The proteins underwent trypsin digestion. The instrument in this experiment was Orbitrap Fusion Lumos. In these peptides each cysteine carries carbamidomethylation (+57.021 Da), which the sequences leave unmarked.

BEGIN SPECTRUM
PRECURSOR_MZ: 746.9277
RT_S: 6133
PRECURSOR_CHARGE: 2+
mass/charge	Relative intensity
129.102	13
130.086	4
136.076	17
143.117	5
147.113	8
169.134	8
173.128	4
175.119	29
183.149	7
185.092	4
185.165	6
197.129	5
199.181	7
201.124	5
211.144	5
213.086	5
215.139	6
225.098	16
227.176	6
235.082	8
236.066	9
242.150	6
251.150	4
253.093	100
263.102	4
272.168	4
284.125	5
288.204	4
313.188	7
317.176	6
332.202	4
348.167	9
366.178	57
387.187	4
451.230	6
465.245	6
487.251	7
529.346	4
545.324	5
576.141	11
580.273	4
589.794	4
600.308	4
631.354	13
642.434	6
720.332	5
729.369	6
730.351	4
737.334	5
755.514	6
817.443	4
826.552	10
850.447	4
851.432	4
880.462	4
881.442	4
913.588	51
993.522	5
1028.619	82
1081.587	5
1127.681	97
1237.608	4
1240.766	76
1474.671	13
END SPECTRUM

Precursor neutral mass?
The value is 1491.841 Da, the product of (m/z − 1.00728) and 2.

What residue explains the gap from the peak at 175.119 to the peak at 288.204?
Observed difference: 113.085. Matching residue: leucine or isoleucine (L/I). Residue mass: 113.084.

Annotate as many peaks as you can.
m/z 175.119: y1
m/z 288.204: y2
m/z 529.346: y4
m/z 642.434: y5
m/z 755.514: y6
m/z 826.552: y7
m/z 913.588: y8
m/z 1028.619: y9
m/z 1127.681: y10
m/z 1240.766: y11
m/z 253.093: b2
m/z 366.178: b3
m/z 465.245: b4
m/z 580.273: b5
m/z 851.432: b8
m/z 235.082: b2-H2O
m/z 348.167: b3-H2O
m/z 720.332: b7-H2O
m/z 225.098: a2
m/z 199.181: IL-CO internal
m/z 227.176: IL internal
m/z 242.150: LQ internal
m/z 251.150: HL internal
m/z 387.187: DSAI internal

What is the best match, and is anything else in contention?
DHLVDSAILQILR, very strong

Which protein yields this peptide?
NADH dehydrogenase [ubiquinone] 1 beta subcomplex subunit 10 (g.16703, A0A1B6FQ70, Cuerna arida), residues 76 to 88.

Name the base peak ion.
m/z 253.093 corresponds to b2, i.e. the first 2 residues (DH), charge 1+.